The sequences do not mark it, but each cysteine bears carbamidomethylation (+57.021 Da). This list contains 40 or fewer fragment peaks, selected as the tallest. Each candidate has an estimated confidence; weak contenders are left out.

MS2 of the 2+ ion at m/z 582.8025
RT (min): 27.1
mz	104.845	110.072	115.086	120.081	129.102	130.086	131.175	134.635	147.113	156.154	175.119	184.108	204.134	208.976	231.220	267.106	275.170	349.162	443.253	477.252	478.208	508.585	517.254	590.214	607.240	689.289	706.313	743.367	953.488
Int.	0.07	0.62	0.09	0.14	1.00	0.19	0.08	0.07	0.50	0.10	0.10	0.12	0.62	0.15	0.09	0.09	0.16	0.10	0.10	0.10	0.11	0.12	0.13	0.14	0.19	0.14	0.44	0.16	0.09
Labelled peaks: y1 at 147.113, y2 at 204.134, y3 at 275.170, y9 at 953.488, y9^2 at 477.252, b3 at 349.162, b4 at 478.208, b5 at 607.240, b6 at 706.313, y1-H2O at 129.102, y1-NH3 at 130.086, b5-NH3 at 590.214, b6-NH3 at 689.289, a2 at 184.108, internal HE at 267.106, immonium H at 110.072
Candidates:
- [Delta:H(2)C(2)]-ANHEEVLAAGK	probable
Modified residues: an acetaldehyde adduct on the N-terminus
Precursor mass error: -2.6 ppm
Explained intensity: 77%
Backbone bonds with an ion: 8 of 10
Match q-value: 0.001
Source protein: Purine nucleoside phosphorylase (PNP, P00491)
Taxon: Homo sapiens

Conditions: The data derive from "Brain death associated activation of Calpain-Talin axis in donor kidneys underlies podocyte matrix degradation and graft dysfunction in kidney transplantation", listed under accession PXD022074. The sample was sourced from Homo sapiens. Peptides were generated by digestion with trypsin. The mass spectrometer used for acquisition was Q Exactive HF.